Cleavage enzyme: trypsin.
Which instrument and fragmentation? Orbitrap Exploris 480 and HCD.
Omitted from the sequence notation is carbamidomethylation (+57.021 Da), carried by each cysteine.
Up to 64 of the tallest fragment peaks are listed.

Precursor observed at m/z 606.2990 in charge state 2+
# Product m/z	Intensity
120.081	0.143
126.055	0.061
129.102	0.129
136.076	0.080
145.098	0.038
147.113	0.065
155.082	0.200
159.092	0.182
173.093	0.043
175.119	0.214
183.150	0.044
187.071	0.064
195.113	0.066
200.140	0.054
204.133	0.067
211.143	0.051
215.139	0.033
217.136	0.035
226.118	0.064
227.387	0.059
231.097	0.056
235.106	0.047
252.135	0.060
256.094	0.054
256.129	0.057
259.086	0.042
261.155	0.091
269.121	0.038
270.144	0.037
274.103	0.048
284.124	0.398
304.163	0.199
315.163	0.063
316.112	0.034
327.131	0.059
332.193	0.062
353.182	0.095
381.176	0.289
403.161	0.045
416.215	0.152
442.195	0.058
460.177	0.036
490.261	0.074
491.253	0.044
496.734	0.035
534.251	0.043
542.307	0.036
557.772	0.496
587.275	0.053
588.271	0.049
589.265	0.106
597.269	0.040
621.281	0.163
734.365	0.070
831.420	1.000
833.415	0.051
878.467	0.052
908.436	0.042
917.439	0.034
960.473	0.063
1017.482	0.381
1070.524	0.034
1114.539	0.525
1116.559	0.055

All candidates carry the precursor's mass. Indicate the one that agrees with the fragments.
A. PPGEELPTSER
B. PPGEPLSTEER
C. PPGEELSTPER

Final answer: B, PPGEPLSTEER.

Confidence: 0.99
What each peak is:
175.119  y1
304.163  y2
534.251  y4
621.281  y5
734.365  y6
831.420  y7
416.215  y7^2
960.473  y8
1017.482  y9
1114.539  y10
557.772  y10^2
195.113  b2
252.135  b3
381.176  b4
908.436  b9
353.182  a4
155.082  int. PG
183.150  int. PL-CO
187.071  int. GE
211.143  int. PL
231.097  int. TE
284.124  int. PGE